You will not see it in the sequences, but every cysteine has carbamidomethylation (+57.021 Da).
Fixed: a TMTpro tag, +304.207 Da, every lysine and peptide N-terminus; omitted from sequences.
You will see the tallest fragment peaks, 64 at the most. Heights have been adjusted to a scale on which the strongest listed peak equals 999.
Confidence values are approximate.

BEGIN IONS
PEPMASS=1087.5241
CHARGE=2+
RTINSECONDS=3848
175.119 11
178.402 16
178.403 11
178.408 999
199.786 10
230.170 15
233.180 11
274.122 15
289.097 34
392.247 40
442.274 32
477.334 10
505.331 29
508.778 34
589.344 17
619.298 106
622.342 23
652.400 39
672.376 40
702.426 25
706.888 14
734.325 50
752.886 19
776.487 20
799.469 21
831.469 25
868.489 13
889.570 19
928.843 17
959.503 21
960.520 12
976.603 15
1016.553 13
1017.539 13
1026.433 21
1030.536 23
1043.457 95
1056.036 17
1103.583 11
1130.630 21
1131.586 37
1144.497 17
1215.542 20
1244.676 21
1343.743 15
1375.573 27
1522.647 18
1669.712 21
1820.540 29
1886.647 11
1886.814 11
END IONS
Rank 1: SIFFCATPPDDGNLCR 99%
Formula: C88[13C]7H145N23[15N]2O29S2 | Calculated monoisotopic mass: 2173.0257 Da | Share of listed intensity explained: 28% | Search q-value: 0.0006 | Protein's organism: Homo sapiens | Observed mass: 2173.034 Da | Order not fixed by the main ion series: P8-D10, G12-C15
Peaks accounted for: 175.119 = y1, 619.298 = y5, 734.325 = y6, 1043.457 = y9, 1144.497 = y10, 1215.542 = y11, 1375.573 = y12, 1522.647 = y13, 1669.712 = y14, 392.247 = b1, 505.331 = b2, 652.400 = b3, 799.469 = b4, 959.503 = b5, 1030.536 = b6, 1131.586 = b7, 1026.433 = y9-NH3, 477.334 = a2, 1103.583 = a7

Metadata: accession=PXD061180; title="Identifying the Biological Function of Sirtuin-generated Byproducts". Species: Homo sapiens. Recorded for this sample: strain: HCT116; material: cell lysate; extract: soluble fraction after 48-58 °C heat gradient; multiplexed treatments: water control, O-acetyl-ADP-ribose, ADP-ribose, nicotinamide, NAD, AMP (1 mM each). Proteins were cut into peptides with trypsin. Instrument: Orbitrap Fusion Lumos (fragmentation by HCD).